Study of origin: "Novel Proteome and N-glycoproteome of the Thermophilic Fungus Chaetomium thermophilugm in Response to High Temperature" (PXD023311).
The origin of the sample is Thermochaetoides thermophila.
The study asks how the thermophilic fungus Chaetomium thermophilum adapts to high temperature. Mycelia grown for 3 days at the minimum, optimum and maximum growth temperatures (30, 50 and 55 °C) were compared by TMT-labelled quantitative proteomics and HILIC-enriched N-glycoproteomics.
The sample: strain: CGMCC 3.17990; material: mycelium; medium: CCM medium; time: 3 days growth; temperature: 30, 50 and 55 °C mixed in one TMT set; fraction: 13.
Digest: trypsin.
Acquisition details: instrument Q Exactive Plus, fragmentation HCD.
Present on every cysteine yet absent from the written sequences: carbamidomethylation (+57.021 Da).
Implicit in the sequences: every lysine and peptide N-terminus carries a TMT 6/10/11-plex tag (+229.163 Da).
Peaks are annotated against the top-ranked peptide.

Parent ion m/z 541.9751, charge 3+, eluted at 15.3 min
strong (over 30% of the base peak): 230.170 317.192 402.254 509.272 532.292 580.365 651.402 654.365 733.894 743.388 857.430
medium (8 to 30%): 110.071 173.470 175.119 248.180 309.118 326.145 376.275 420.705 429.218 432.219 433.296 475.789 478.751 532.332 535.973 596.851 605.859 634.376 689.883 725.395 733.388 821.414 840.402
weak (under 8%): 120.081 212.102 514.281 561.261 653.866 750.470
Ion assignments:
immonium F	120.081
y1	175.119
tag ion	230.170
y3	317.192
b3++	402.254
y4	432.219
b4++	475.789
b5++	532.332
parent-H2O+++	535.973
y5	561.261
b6++	596.851
b7++	654.365
b8++	689.883
b9++	725.395
y7	821.414
Assignment: TKDFIEN(deam)AAR
Estimated confidence: 99%
Other contenders: none found
PTMs: deamidation on N7; Mass error: +0.1 ppm; Explained intensity: 37%; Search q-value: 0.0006; From protein: Uncharacterized protein (CTHT_0034160, G0S647); Position in protein: 98-107; Protein's organism: Chaetomium thermophilum; Precursor neutral mass: 1622.903 Da; Order not fixed by the main ion series: T1-D3